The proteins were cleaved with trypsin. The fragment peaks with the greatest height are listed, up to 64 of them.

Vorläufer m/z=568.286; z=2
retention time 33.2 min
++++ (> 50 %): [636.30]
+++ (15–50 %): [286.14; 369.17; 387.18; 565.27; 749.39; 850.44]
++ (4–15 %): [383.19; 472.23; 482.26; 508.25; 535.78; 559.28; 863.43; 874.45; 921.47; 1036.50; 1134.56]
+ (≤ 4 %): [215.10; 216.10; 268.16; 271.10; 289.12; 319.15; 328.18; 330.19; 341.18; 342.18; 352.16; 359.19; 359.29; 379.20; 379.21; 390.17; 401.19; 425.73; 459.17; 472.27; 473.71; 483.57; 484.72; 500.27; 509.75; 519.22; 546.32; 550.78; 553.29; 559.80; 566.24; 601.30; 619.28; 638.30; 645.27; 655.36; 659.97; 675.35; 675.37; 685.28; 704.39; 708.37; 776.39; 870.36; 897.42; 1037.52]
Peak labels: [(286.14, "b3"), (359.19, "a4"), (369.17, "b4-H2O"), (379.21, "y3"), (387.18, "b4"), (425.73, "y8++"), (472.27, "a5"), (482.26, "b5-H2O"), (500.27, "b5"), (508.25, "y4"), (509.75, "y10-H2O++"), (553.29, "b6-H2O"), (559.28, "prec-H2O++"), (565.27, "y5"), (619.28, "y6-NH3"), (636.30, "y6"), (749.39, "y7"), (850.44, "y8"), (921.47, "y9"), (1036.50, "y10")]
Putative peptide: VDATIAGEFGR (prob. 99%)
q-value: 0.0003
Observed mass: 1134.557 Da
Specificity: one end was not made by the enzyme
Residues whose order the peaks leave open: F9-R11